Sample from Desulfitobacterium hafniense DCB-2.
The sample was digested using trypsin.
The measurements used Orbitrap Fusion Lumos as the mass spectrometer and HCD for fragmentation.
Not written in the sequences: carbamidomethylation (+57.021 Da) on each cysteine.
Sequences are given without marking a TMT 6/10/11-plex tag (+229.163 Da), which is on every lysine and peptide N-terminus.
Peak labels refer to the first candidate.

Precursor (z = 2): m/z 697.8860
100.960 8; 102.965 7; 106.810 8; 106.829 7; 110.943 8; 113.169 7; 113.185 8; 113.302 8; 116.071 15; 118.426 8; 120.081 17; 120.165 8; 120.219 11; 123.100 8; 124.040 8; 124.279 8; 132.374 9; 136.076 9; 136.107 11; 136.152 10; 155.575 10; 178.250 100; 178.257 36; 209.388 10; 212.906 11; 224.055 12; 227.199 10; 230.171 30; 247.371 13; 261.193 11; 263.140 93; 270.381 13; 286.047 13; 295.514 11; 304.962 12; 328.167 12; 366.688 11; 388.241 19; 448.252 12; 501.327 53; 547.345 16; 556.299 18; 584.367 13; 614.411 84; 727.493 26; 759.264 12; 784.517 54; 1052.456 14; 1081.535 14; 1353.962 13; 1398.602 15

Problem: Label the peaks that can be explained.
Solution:
120.081 → immonium F
230.171 → intact tag
263.140 → y2
388.241 → b2
501.327 → b3
614.411 → b4
727.493 → b5
784.517 → b6

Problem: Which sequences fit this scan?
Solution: GTLLLGM[Oxidation]SNPF
Posterior probability: 0.99

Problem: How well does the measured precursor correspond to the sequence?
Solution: That is an error of +6.9 ppm, since the calculated m/z is 697.8812.